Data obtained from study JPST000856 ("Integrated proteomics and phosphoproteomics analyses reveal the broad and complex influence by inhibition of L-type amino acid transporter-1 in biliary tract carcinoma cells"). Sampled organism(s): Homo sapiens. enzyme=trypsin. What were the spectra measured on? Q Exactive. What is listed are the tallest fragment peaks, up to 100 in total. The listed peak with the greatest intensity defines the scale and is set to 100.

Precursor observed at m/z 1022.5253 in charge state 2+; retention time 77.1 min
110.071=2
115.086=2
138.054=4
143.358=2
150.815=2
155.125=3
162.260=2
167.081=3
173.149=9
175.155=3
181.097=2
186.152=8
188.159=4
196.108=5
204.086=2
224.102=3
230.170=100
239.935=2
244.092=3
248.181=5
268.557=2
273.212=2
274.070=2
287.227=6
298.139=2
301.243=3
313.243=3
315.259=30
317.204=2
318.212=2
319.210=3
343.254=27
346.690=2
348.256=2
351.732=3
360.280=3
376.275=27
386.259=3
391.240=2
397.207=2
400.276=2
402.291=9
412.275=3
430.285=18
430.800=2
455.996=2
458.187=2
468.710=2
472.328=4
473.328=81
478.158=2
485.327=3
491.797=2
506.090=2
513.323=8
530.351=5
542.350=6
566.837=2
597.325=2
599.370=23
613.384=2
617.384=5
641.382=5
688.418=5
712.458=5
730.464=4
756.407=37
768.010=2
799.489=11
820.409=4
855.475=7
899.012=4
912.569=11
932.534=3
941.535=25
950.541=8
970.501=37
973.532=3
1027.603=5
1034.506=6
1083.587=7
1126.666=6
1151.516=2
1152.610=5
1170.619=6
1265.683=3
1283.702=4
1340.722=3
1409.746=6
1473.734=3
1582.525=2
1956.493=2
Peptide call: (+229.16)-ISM(+15.99)QDVDLSLGS(+79.97)PK(+229.16), 50%; or (+229.16)-ISM(+15.99)QDVDLS(+79.97)LGSPK(+229.16), 45%
Organism: Homo sapiens; Precursor neutral mass: 2043.036 Da
Labelled peaks (first sequence): 230.17 cleaved tag, 315.26 a1, 343.25 b1, 376.28 y1, 402.29 a2, 412.28 b2-H2O, 430.29 b2, 458.19 QDVD internal, 473.33 y2, 478.16 SM(+15.99)QD internal, 513.32 b3-CH4SO, 542.35 y3-H3PO4, 599.37 y4-H3PO4, 641.38 b4-CH4SO, 712.46 y5-H3PO4, 756.41 b5-CH4SO, 799.49 y6-H3PO4, 820.41 b5, 855.48 b6-CH4SO, 912.57 y7-H3PO4, 970.50 b7-CH4SO, 973.53 precursor-H3PO4²⁺, 1027.60 y8-H3PO4, 1034.51 b7, 1083.59 b8-CH4SO, 1126.67 y9-H3PO4, 1170.62 b9-CH4SO, 1283.70 b10-CH4SO, 1340.72 b11-CH4SO, 1473.73 b12-H3PO4